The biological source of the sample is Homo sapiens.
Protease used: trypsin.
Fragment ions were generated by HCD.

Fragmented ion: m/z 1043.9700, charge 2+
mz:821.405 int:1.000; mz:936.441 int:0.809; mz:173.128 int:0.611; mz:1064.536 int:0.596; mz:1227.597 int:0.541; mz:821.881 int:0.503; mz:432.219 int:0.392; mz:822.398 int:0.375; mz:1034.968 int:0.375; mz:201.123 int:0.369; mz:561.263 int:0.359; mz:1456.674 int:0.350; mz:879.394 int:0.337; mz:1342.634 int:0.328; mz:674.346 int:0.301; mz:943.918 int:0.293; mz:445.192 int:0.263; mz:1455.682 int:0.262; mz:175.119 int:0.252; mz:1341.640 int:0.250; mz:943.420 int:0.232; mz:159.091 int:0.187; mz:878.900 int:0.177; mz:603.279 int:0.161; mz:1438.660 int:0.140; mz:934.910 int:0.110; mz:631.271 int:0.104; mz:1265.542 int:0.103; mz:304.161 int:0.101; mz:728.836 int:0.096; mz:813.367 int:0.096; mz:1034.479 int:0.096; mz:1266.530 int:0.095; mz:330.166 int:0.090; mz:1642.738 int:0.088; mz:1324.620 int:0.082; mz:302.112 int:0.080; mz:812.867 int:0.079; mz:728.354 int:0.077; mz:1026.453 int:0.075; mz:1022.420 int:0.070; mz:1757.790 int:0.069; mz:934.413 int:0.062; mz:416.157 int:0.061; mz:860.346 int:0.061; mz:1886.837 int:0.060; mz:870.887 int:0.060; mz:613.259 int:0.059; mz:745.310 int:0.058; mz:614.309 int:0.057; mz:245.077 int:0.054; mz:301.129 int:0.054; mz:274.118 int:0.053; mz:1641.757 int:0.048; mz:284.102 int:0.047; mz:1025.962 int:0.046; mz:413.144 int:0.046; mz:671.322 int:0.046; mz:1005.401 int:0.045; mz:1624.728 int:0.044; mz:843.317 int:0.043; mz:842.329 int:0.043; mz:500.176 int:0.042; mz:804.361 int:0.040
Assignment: SIEDWNN(deam)YKDFLEQER [favoured] or SIEDWN(deam)NYKDFLEQER [outside chance]
Protein match: HLA class II histocompatibility antigen, DQ beta 2 chain (HLA-DQB2, P05538) | Residues: 88-103 | Measured neutral mass: 2085.925 Da
Explained peaks (first sequence): 175.119 -> y1 +R, 304.161 -> y2 +E, 432.219 -> y3 +Q, 561.263 -> y4 +E, 674.346 -> y5 +L, 821.405 -> y6 +F, 936.441 -> y7 +D, 1064.536 -> y8 +K, 1227.597 -> y9 +Y, 614.309 -> y9++, 1342.634 -> y10 +N(deam), 1456.674 -> y11 +N, 728.836 -> y11++, 1642.738 -> y12 +W, 821.881 -> y12++, 1757.790 -> y13 +D, 879.394 -> y13++, 1886.837 -> y14 +E, 943.918 -> y14++, 201.123 -> b2 +SI, 330.166 -> b3 +E, 445.192 -> b4 +D, 631.271 -> b5 +W, 745.310 -> b6 +N, 860.346 -> b7 +N(deam), 1266.530 -> b10 +YKD, 1324.620 -> y10-H2O, 1438.660 -> y11-H2O, 1624.728 -> y12-H2O, 812.867 -> y12-H2O++, 813.367 -> y12-NH3++, 870.887 -> y13-NH3++, 934.910 -> y14-H2O++, 613.259 -> b5-H2O, 842.329 -> b7-H2O, 843.317 -> b7-NH3, 1005.401 -> b8-H2O, 173.128 -> a2, 603.279 -> a5, 1034.968 -> prec-H2O++, 245.077 -> internal-ED, 274.118 -> internal-DW-CO, 301.129 -> internal-WN, 302.112 -> internal-DW, 416.157 -> internal-DWN, 159.091 -> imm(W)